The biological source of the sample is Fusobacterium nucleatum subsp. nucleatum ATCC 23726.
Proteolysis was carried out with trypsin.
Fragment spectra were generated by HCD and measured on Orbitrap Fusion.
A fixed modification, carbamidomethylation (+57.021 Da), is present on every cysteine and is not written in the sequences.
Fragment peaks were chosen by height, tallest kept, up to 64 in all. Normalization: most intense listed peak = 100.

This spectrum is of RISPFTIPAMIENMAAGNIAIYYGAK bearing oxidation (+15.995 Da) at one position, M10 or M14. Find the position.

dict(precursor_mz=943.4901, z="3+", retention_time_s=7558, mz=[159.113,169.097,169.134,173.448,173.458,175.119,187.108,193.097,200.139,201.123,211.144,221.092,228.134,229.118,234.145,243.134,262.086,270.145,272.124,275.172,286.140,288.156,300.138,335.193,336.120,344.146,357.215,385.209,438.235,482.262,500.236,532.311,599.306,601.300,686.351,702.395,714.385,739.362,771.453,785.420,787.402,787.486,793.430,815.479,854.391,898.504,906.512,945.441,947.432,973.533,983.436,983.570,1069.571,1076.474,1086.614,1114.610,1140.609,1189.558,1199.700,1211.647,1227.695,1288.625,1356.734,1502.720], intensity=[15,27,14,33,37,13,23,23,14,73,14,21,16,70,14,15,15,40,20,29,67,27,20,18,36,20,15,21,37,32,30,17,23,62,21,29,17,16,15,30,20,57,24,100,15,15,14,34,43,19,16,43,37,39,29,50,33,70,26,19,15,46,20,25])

It is M14, and not M10, that fits b10+ at 1114.610, b11+ at 1227.695 and b12+ at 1356.734. The peptide is RISPFTIPAMIENM[+15.9949]AAGNIAIYYGAK; the site is M14.

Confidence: 99%
Explained peaks: 275.172 -> y3+, 438.235 -> y4+, 601.300 -> y5+, 714.385 -> y6+, 785.420 -> y7+, 898.504 -> y8+, 1069.571 -> y10+, 1140.609 -> y11+, 1211.647 -> y12+, 702.395 -> b6+, 815.479 -> b7+, 983.570 -> b9+, 1114.610 -> b10+, 1227.695 -> b11+, 1356.734 -> b12+, 200.139 -> y2-H2O+, 201.123 -> y2-NH3+, 787.486 -> a7+, 1086.614 -> a10+, 1199.700 -> a11+, 300.138 -> internal-PAM
Likely interfering peptide: DLGVDVVLECTGFFTSK (2+, m/z 943.97): 229.118 -> b2+, 234.145 -> y2+, 286.140 -> b3+, 335.193 -> y3+, 385.209 -> b4+, 482.262 -> y4+, 500.236 -> b5+, 599.306 -> b6+, 686.351 -> y6+, 787.402 -> y7+, 947.432 -> y8+, 1076.474 -> y9+, 1189.558 -> y10+, 1288.625 -> y11+, 1502.720 -> y13+